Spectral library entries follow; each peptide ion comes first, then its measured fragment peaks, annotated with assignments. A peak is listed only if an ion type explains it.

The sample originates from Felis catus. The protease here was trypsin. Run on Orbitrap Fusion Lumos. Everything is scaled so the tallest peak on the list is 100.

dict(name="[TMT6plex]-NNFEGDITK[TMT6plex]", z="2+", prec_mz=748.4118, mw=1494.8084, peaks=[(230.17, 100, "whole tag"), (316.22, 7, "a1"), (344.21, 35, "b1"), (376.27, 50, "y1"), (430.26, 6, "a2"), (458.25, 21, "b2"), (477.32, 34, "y2"), (577.33, 19, "a3"), (590.40, 59, "y3"), (605.32, 23, "b3"), (706.37, 11, "a4"), (734.36, 35, "b4"), (739.40, 28, "precursor-H2O++"), (739.90, 69, "precursor-NH3++"), (762.45, 40, "y5"), (791.38, 10, "b5"), (873.48, 7, "y6-H2O"), (889.39, 8, "b6-NH3"), (891.49, 27, "y6"), (906.41, 96, "b6"), (1019.49, 20, "b7"), (1038.56, 19, "y7"), (1102.54, 9, "b8-H2O"), (1120.54, 15, "b8"), (1152.60, 25, "y8")])
Conf.: firm, 99%

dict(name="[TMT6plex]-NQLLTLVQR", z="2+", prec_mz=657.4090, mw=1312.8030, peaks=[(175.12, 49, "y1"), (230.17, 100, "whole tag"), (286.15, 13, "y2-NH3"), (344.21, 30, "b1"), (472.27, 21, "b2"), (585.35, 25, "b3"), (648.40, 13, "precursor-H2O++"), (648.90, 40, "precursor-NH3++"), (698.44, 31, "b4"), (781.48, 19, "b5-H2O"), (799.49, 48, "b5"), (842.55, 24, "y7"), (894.55, 15, "b6-H2O"), (912.57, 28, "b6"), (970.60, 25, "y8"), (1011.64, 17, "b7")])
Conf.: firm, 99%

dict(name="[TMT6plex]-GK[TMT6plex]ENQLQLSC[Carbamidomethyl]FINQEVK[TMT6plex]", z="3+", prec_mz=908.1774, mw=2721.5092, peaks=[(101.07, 11, "Q immonium"), (120.08, 9, "F immonium"), (230.17, 77, "whole tag"), (376.28, 74, "y1"), (475.34, 28, "y2"), (508.30, 61, "b5++"), (564.84, 44, "b6++"), (604.38, 15, "y3"), (628.87, 100, "b7++"), (685.41, 45, "b8++"), (728.93, 27, "b9++"), (732.44, 18, "y4"), (799.94, 21, "b10-H2O++"), (808.94, 30, "b10++"), (829.46, 14, "y5-NH3"), (846.49, 53, "y5"), (882.48, 21, "b11++"), (902.49, 18, "precursor-NH3+++"), (959.57, 14, "y6"), (996.04, 17, "b13++")])
Conf.: firm, 99%

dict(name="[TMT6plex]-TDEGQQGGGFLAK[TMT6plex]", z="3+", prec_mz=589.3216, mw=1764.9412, peaks=[(101.07, 7, "Q immonium"), (120.08, 40, "F immonium"), (186.09, 7, "internal GQ"), (230.17, 27, "whole tag"), (376.27, 48, "y1"), (446.24, 18, "b2"), (447.31, 100, "y2"), (547.29, 3, "a3"), (560.40, 54, "y3"), (575.29, 26, "b3"), (614.30, 6, "b4-H2O"), (632.31, 24, "b4"), (707.46, 10, "y4"), (732.37, 13, "a5"), (742.35, 6, "b5-H2O"), (760.37, 44, "b5"), (764.48, 9, "y5"), (821.51, 10, "y6"), (860.43, 3, "a6"), (878.53, 17, "y7"), (888.42, 14, "b6"), (945.45, 8, "b7"), (1002.46, 6, "b8"), (1031.49, 3, "a9"), (1042.46, 10, "b9-NH3"), (1059.49, 36, "b9"), (1178.56, 5, "a10"), (1206.55, 10, "b10")])
Conf.: firm, 99%

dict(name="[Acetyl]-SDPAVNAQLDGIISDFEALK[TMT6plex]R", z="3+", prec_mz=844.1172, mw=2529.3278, peaks=[(101.07, 8, "Q immonium"), (120.08, 11, "F immonium"), (141.10, 15, "internal PA-CO"), (169.10, 47, "internal PA"), (175.12, 13, "y1"), (200.10, 10, "internal AQ"), (227.07, 12, "b2-H2O"), (230.17, 24, "whole tag"), (268.17, 12, "internal PAV"), (284.12, 18, "internal DPA"), (285.16, 11, "internal AVN"), (286.14, 9, "internal LDG"), (314.15, 18, "internal NAQ"), (342.13, 100, "b3"), (382.21, 10, "internal PAVN"), (385.17, 17, "a4"), (395.16, 16, "b4-H2O"), (413.17, 69, "b4"), (453.25, 14, "internal PAVNA"), (496.81, 50, "y6++"), (512.23, 11, "b5"), (597.84, 13, "y8++"), (654.38, 37, "y9++"), (697.32, 10, "b7"), (716.50, 16, "y4"), (739.43, 98, "y11++"), (796.95, 53, "y12++"), (853.49, 53, "y13++"), (908.51, 10, "y14-H2O++"), (909.01, 24, "y14-NH3++"), (917.52, 35, "y14++"), (953.04, 41, "y15++"), (992.61, 25, "y6"), (1001.55, 17, "y16-NH3++"), (1010.06, 68, "y16++"), (1059.59, 18, "y17++"), (1107.63, 9, "y7"), (1177.64, 9, "y8-NH3"), (1194.67, 40, "y8"), (1307.75, 38, "y9"), (1477.86, 18, "y11"), (1592.88, 12, "y12")])
Conf.: firm, 99%

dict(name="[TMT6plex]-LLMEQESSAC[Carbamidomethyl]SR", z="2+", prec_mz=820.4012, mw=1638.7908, peaks=[(175.12, 16, "y1"), (230.17, 100, "whole tag"), (315.26, 35, "a1"), (343.25, 51, "b1"), (456.34, 25, "b2"), (587.38, 15, "b3"), (667.28, 15, "y6"), (716.41, 19, "b4"), (796.32, 11, "y7"), (811.39, 19, "precursor-H2O++"), (811.88, 14, "precursor-NH3++"), (844.47, 22, "b5"), (924.38, 17, "y8"), (973.52, 16, "b6"), (1053.42, 21, "y9"), (1060.54, 15, "b7"), (1184.45, 24, "y10"), (1297.54, 35, "y11")])
Conf.: firm, 99%